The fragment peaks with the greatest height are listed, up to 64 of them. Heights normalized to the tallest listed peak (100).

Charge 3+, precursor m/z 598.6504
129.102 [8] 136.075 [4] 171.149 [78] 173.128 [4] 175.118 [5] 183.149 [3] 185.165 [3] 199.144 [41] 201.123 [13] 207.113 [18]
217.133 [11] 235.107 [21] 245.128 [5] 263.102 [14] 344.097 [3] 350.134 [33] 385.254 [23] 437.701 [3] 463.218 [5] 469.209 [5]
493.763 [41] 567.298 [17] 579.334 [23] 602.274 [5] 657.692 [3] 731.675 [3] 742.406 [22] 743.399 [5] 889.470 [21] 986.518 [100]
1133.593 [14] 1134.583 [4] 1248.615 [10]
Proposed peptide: VVLSFDFPFYGHPLR (0.99)
PTMs: none
Molecular formula: C89H124N20O20
Explained intensity: 93%
Bond coverage: 9 of 14
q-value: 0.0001
Protein: Plexin domain-containing protein 1 (Plxdc1, Q91ZV7)
Position in protein: 136-150
Order not fixed by the main ion series: L3-F5, G11-H12, P13-L14
Annotated peaks:
129.102 [8](unassigned) 136.075 [4](Y immonium) 171.149 [78](a2) 173.128 [4](int(LS-CO)) 175.118 [5](y1) 183.149 [3](unassigned) 185.165 [3](unassigned) 199.144 [41](b2) 201.123 [13](int(LS)) 207.113 [18](int(SF-CO))
217.133 [11](int(FP-CO)) 235.107 [21](int(SF)) 245.128 [5](int(FP)) 263.102 [14](int(FD)) 344.097 [3](unassigned) 350.134 [33](int(SFD)) 385.254 [23](y3) 437.701 [3](unassigned) 463.218 [5](int(LSFD)) 469.209 [5](unassigned)
493.763 [41](y8 2+) 567.298 [17](y9 2+) 579.334 [23](y5) 602.274 [5](int(PFYGH)) 657.692 [3](unassigned) 731.675 [3](unassigned) 742.406 [22](y6) 743.399 [5](unassigned) 889.470 [21](y7) 986.518 [100](y8)
1133.593 [14](y9) 1134.583 [4](unassigned) 1248.615 [10](y10)

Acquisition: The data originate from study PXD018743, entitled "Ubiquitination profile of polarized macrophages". Organism of origin: Mus musculus. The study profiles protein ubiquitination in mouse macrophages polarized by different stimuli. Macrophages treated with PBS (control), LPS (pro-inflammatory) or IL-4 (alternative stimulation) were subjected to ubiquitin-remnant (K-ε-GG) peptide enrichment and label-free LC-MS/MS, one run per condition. Proteolysis: trypsin. Fragmentation: HCD; instrument: Q Exactive.